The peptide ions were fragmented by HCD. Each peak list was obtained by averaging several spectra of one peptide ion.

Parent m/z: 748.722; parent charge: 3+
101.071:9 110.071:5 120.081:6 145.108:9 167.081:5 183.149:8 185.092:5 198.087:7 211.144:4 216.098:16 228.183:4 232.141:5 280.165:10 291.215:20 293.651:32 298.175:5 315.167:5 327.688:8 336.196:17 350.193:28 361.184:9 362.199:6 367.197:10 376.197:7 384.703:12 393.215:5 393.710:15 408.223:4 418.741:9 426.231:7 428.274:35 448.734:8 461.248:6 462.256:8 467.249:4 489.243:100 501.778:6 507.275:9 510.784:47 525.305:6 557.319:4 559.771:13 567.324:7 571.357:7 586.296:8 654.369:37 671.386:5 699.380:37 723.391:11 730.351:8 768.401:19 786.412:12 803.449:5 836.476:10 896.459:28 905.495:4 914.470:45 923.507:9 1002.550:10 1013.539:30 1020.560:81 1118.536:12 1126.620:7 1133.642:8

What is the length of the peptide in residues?
It has 17 residues.

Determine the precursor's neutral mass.
It is 2243.144 Da, since (m/z − 1.00728) × 3 gives that value.

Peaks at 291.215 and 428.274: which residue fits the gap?
The distance between the peaks is 137.059, which fits the residue mass of histidine (H), 137.059.

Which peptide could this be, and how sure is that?
(+144.10)-SEQPLSQVLPSLS(+79.97)PEHK(+144.10)
Chance of being right: 0.99
Close rivals: none

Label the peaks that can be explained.
y1 = 291.215; y2 = 428.274; y3 = 557.319; y4 = 654.369; y4^2 = 327.688; y8 = 1118.536; y8^2 = 559.771; b1 = 232.141; b2 = 361.184; b3 = 489.243; b4 = 586.296; b5 = 699.380; b6 = 786.412; b7 = 914.470; b8 = 1013.539; b9 = 1126.620; y5-H3PO4 = 723.391; y5-H3PO4^2 = 362.199; y6-H3PO4 = 836.476; y6-H3PO4^2 = 418.741; y7-H3PO4 = 923.507; y7-H3PO4^2 = 462.256; y8-H3PO4 = 1020.560; y8-H3PO4^2 = 510.784; y9-H3PO4 = 1133.642; y9-H3PO4^2 = 567.324; b6-H2O = 768.401; b7-H2O = 896.459; a3 = 461.248; a5 = 671.386; PS-H2O internal = 167.081; PL-CO internal = 183.149; PS internal = 185.092; SQ-H2O internal = 198.087; PL internal = 211.144; SQ internal = 216.098; PLS-H2O internal = 280.165; PLS internal = 298.175; SQV internal = 315.167; QPLS internal = 426.231; PLSQV internal = 525.305; immonium Q = 101.071; immonium H = 110.071; intact tag = 145.108